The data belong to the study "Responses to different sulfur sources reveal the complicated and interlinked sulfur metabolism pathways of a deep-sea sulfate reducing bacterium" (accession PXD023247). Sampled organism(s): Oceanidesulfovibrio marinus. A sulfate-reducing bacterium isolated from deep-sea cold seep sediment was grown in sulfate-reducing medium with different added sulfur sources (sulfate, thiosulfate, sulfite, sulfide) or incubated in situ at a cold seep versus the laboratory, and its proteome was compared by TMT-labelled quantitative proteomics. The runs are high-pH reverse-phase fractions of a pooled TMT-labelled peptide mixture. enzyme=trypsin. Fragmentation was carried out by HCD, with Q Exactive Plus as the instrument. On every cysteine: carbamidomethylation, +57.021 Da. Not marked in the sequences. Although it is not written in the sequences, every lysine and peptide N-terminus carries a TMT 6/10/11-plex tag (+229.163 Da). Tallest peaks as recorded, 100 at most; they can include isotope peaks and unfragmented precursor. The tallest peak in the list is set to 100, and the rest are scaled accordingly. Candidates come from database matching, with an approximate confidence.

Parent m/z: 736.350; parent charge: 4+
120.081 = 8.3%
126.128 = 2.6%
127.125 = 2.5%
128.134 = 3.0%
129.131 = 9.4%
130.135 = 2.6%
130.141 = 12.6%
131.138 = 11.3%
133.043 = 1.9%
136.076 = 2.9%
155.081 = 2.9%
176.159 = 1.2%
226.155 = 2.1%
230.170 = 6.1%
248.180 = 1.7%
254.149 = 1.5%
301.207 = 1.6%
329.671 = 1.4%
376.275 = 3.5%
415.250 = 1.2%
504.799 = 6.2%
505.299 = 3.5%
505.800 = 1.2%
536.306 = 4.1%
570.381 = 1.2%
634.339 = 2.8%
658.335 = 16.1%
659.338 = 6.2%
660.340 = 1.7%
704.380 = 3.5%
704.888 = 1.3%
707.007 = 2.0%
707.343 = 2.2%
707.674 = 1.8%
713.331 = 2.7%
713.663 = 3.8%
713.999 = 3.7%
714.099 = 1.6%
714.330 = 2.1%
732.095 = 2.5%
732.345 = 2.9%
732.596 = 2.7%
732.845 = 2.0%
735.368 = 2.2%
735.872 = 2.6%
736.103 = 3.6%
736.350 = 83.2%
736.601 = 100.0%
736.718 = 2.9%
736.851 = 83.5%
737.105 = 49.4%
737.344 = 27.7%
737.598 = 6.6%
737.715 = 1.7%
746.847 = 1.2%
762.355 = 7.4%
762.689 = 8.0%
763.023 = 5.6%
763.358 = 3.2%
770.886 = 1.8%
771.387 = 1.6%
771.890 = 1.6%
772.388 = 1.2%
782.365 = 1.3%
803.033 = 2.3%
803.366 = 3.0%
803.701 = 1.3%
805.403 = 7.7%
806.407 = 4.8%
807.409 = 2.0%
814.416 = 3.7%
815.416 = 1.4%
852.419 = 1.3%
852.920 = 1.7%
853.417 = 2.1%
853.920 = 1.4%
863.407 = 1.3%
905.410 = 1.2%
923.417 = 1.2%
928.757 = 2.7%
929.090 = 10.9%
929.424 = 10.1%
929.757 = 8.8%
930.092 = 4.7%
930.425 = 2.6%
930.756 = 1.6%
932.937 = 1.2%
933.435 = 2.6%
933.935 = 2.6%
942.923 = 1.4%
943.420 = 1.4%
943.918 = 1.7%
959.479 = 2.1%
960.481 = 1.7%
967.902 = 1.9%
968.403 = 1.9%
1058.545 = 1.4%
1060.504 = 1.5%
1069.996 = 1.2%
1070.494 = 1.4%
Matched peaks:
y1 +K	376.275
y2 +C	536.306
y4++ +KD	504.799
y11++	942.923
y14+++ +PGV	713.331
y15+++ +F	762.355
b1 +A	301.207
b2 +N	415.250
b4 +QD	658.335
b5 +F	805.403
b7 +PG	959.479
b8 +V	1058.545
p-NH3++++	732.095
p++++	736.350
int PG	155.081
int PGV	254.149
F immonium	120.081
C(cam) immonium	133.043
Y immonium	136.076
tag ion	230.170
tag reporter	126.128
tag reporter	127.125
tag reporter	128.134
tag reporter	129.131
tag reporter	130.135
tag reporter	130.141
tag reporter	131.138
y4++ isotope	505.299
y4++ 2nd isotope	505.800
b4 isotope	659.338
b4 2nd isotope	660.340
y14+++ isotope	713.663
y14+++ 2nd isotope	713.999
y14+++ 3rd isotope	714.330
p-NH3++++ isotope	732.345
p-NH3++++ 2nd isotope	732.596
p-NH3++++ 3rd isotope	732.845
p++++ isotope	736.601
p++++ 2nd isotope	736.851
p++++ 3rd isotope	737.105
y15+++ isotope	762.689
y15+++ 2nd isotope	763.023
y15+++ 3rd isotope	763.358
b5 isotope	806.407
b5 2nd isotope	807.409
y11++ isotope	943.420
y11++ 2nd isotope	943.918
b7 isotope	960.481
Assignment: ANQDFPGVCYAGCQDKDCK, carrying a sodium ion in place of a proton (+21.982 Da) at an undetermined site
Estimated probability: 0.90
Competing matches: none
Neutral mass: 2941.371 Da